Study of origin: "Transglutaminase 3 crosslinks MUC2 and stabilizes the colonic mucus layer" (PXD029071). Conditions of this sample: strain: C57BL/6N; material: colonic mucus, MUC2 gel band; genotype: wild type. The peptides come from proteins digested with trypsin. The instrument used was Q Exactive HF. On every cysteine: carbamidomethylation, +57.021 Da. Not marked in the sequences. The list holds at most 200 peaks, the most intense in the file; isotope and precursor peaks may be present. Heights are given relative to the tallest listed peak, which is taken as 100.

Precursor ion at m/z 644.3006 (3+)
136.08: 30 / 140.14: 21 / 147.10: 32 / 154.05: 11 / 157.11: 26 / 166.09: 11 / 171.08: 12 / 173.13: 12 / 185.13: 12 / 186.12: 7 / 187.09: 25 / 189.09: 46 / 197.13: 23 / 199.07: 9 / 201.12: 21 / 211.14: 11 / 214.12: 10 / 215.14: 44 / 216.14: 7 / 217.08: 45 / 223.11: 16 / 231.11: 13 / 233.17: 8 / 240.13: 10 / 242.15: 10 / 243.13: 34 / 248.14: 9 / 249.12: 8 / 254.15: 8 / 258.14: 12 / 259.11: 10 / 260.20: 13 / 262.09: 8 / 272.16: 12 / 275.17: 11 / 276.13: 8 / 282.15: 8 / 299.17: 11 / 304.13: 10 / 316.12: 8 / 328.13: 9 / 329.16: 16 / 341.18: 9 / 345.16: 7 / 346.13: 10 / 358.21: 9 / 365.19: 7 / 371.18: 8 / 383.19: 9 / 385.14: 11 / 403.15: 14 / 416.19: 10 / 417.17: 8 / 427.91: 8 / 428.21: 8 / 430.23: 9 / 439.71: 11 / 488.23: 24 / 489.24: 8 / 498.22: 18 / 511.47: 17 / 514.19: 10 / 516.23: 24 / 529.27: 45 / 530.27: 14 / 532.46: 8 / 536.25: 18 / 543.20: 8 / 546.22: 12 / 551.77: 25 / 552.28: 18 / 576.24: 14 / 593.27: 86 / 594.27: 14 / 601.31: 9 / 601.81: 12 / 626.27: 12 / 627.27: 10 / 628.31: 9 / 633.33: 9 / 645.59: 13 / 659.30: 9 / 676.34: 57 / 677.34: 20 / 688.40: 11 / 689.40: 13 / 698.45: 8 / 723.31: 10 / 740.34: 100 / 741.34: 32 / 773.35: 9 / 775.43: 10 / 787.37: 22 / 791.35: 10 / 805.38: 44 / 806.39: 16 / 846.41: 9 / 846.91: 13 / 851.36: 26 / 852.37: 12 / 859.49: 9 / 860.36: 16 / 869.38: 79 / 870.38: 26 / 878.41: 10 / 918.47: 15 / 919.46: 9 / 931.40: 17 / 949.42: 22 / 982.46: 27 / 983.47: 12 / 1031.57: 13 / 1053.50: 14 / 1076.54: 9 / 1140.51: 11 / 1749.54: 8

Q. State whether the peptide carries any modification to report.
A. Yes. What should be reported: oxidation on M15.

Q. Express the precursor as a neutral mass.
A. The calculation (m/z − 1.00728) × 3 returns 1929.880 Da.

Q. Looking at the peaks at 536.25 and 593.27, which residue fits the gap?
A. The gap equals 57.02 and corresponds to glycine (G), which has a residue mass of 57.02.

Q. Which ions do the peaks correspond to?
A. y2 at 275.17 | y4 at 536.25 | y5 at 593.27 | y6 at 740.34 | y7 at 869.38 | y8 at 982.46 | y9 at 1053.50 | y10 at 1140.51 | b2 at 217.08 | b3 at 346.13 | b4 at 403.15 | b5 at 516.23 | b7 at 791.35 | b9 at 949.42 | y2-NH3 at 258.14 | y3-CH4SO at 358.21 | y5-CH4SO at 529.27 | y5-NH3 at 576.24 | y6-NH3 at 723.31 | y7-CH4SO at 805.38 | y7-H2O at 851.36 | b2-H2O at 199.07 | b4-H2O at 385.14 | b5-H2O at 498.22 | b6-H2O at 626.27 | b7-H2O at 773.35 | b8-H2O at 860.36 | b9-H2O at 931.40 | a2 at 189.09 | a5 at 488.23 | internal-SAI-H2O at 254.15 | internal-SAI at 272.16 | internal-GIQ at 299.17 | internal-EGIQ at 428.21 | y5 M+1 at 594.27 | y6 M+1 at 741.34 | y7-H2O M+1 at 852.37 | y7 M+1 at 870.38

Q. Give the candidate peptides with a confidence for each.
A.
* SEEGIQFSAIEFGNM(ox)QK - 99%

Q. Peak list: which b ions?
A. b2, b3, b4, b5, b7 and b9.